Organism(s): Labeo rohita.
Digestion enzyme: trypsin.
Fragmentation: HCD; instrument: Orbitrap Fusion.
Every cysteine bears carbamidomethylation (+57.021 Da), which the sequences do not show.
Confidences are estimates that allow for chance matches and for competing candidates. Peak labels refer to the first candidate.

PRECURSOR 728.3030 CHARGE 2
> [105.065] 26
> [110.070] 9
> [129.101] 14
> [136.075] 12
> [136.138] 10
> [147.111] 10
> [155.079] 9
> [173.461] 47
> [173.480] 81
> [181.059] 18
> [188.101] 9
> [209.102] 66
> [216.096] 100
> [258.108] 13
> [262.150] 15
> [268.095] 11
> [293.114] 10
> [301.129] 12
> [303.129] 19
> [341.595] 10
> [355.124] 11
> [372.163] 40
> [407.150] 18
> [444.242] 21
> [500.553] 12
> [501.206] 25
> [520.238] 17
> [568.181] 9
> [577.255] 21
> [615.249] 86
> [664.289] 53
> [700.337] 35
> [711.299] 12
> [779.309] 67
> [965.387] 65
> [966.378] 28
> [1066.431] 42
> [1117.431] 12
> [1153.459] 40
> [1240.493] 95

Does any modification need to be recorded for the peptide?
Nope.

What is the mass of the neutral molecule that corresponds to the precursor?
Using (m/z − 1.00728) × 2, the mass is 1454.591 Da.

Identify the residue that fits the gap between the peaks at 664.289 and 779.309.
With a residue mass of 115.027, aspartate (D) matches the gap of 115.020.

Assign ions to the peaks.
[(216.10, "b_2"), (1240.49, "y_11"), (779.31, "y_7"), (965.39, "y_8"), (664.29, "y_6"), (1066.43, "y_9"), (1153.46, "y_10"), (577.26, "y_5"), (303.13, "b_3"), (520.24, "y_4"), (262.15, "y_2"), (188.10, "a_2")]

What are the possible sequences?
SQSSTWDSGEESR (confidence 0.99)